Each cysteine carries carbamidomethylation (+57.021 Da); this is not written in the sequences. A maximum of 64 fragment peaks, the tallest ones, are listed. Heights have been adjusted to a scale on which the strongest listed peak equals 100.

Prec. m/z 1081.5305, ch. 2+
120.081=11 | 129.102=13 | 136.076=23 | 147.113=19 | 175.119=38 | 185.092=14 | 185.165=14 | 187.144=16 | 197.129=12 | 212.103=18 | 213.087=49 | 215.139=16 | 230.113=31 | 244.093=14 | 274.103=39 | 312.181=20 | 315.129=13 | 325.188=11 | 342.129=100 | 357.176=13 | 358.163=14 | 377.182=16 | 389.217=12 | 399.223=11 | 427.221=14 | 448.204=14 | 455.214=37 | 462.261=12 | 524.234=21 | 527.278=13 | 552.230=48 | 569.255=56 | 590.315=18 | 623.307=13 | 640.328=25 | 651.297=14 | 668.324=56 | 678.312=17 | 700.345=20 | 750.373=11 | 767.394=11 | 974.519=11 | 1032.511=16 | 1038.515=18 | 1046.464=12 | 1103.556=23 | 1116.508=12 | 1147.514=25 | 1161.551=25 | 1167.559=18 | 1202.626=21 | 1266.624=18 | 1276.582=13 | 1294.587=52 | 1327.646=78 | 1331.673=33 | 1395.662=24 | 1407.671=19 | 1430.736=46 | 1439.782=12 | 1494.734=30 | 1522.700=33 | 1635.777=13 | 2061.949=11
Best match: VLQDALDIFTCSVASTEHR
Confidence: 99%
Precursor mass error: -0.4 ppm
Matched intensity: 19%
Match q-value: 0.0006
Order taken from the database: V1-A5, C11-V13, A14-E17
Fragment annotation:
120.081=11 [Imm-F] | 129.102=13 [unassigned] | 136.076=23 [unassigned] | 147.113=19 [unassigned] | 175.119=38 [y1] | 185.092=14 [unassigned] | 185.165=14 [a2] | 187.144=16 [unassigned] | 197.129=12 [unassigned] | 212.103=18 [unassigned] | 213.087=49 [unassigned] | 215.139=16 [unassigned] | 230.113=31 [unassigned] | 244.093=14 [unassigned] | 274.103=39 [unassigned] | 312.181=20 [y2] | 315.129=13 [unassigned] | 325.188=11 [unassigned] | 342.129=100 [unassigned] | 357.176=13 [unassigned] | 358.163=14 [unassigned] | 377.182=16 [unassigned] | 389.217=12 [unassigned] | 399.223=11 [unassigned] | 427.221=14 [unassigned] | 448.204=14 [unassigned] | 455.214=37 [unassigned] | 462.261=12 [unassigned] | 524.234=21 [unassigned] | 527.278=13 [b5] | 552.230=48 [unassigned] | 569.255=56 [unassigned] | 590.315=18 [unassigned] | 623.307=13 [unassigned] | 640.328=25 [unassigned] | 651.297=14 [unassigned] | 668.324=56 [unassigned] | 678.312=17 [unassigned] | 700.345=20 [y6] | 750.373=11 [unassigned] | 767.394=11 [unassigned] | 974.519=11 [unassigned] | 1032.511=16 [unassigned] | 1038.515=18 [unassigned] | 1046.464=12 [y9] | 1103.556=23 [unassigned] | 1116.508=12 [unassigned] | 1147.514=25 [y10] | 1161.551=25 [unassigned] | 1167.559=18 [unassigned] | 1202.626=21 [unassigned] | 1266.624=18 [unassigned] | 1276.582=13 [y11-H2O] | 1294.587=52 [y11] | 1327.646=78 [unassigned] | 1331.673=33 [unassigned] | 1395.662=24 [unassigned] | 1407.671=19 [y12] | 1430.736=46 [unassigned] | 1439.782=12 [unassigned] | 1494.734=30 [unassigned] | 1522.700=33 [y13] | 1635.777=13 [y14] | 2061.949=11 [unassigned]
Likely co-fragmented peptide: PDELNVVEVETM[Oxidation]SLQESVK, 2+, precursor 1081.53. Ions: 147.113: y1 | 213.087: b2 | 342.129: b3 | 455.214: b4 | 569.255: b5 | 590.315: y5 | 668.324: b6 | 767.394: b7 | 1038.515: y9 | 1167.559: y10 | 1266.624: y11 | 1395.662: y12 | 1494.734: y13

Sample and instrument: The study's record names Spodoptera frugiperda and Trichoplusia ni. Sample details: strain: Sf21; material: cells; extract: tryptic peptides, high pH reversed-phase prefractionated; method: MaxQuant Andromeda peak list, HCD FTMS. Digested with trypsin. Fragment peaks have been charge-reduced to 1+ wherever their charge could be determined.